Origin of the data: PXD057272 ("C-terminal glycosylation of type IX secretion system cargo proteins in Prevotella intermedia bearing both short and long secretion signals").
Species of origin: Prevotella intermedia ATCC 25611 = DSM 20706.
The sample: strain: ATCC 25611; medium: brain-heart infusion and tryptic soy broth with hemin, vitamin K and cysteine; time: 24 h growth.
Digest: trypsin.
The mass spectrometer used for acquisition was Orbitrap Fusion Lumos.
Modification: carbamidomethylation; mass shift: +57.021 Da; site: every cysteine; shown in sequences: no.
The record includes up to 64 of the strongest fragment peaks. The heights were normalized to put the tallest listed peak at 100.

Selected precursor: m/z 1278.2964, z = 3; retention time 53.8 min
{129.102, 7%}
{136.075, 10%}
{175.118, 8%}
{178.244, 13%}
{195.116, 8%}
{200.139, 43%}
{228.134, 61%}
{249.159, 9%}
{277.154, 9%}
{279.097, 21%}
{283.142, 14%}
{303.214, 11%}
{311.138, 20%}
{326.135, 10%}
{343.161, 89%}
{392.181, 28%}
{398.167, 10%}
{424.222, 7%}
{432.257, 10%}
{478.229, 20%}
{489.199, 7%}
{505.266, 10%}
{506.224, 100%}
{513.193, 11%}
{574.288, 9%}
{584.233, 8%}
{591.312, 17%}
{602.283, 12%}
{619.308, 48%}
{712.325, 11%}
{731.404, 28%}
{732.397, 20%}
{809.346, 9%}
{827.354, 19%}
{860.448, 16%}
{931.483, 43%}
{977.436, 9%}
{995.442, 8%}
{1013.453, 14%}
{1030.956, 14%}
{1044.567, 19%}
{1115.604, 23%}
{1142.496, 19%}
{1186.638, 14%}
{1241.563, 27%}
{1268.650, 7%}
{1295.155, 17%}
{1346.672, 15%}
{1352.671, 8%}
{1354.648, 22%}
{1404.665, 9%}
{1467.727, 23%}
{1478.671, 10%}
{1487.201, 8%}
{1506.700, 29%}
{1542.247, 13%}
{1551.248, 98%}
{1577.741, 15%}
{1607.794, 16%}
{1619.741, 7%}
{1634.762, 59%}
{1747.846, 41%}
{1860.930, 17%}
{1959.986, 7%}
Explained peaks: 303.214 (y_2) | 432.257 (y_3) | 731.404 (y_6) | 860.448 (y_7) | 931.483 (y_8) | 1044.567 (y_9) | 1115.604 (y_10) | 1186.638 (y_11) | 1346.672 (y_12) | 1506.700 (y_13) | 1577.741 (y_14) | 1634.762 (y_15) | 1747.846 (y_16) | 1860.930 (y_17) | 1959.986 (y_18) | 1295.155 (y_24^2) | 1352.671 (y_25^2) | 1551.248 (y_29^2) | 1607.794 (y_30^2) | 228.134 (b_2) | 343.161 (b_3) | 506.224 (b_4) | 619.308 (b_5) | 732.397 (b_6) | 129.102 (y_1-18) | 1542.247 (y_29-18^2) | 326.135 (b_3-17) | 489.199 (b_4-17) | 602.283 (b_5-17) | 200.139 (a_2) | 478.229 (a_4) | 591.312 (a_5) | 249.159 (int. YI-28) | 277.154 (int. YI) | 279.097 (int. DY) | 283.142 (int. PAN) | 392.181 (int. IDY) | 398.167 (int. PAND) | 505.266 (int. IDYI) | 513.193 (int. PANDD) | 584.233 (int. PANDDA) | 136.075 (imm Y)
Top candidate: NIDYIIPANDDAKDSVEVILGACCAAIAEGLEERK [high, 99%]
Modifications: only the fixed ones
Theoretical neutral mass: 3831.8659 Da
Precursor error: +0.4 ppm
Cleavages seen: 22 of 34
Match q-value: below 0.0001
Organism: Prevotella intermedia
Neutral mass: 3831.867 Da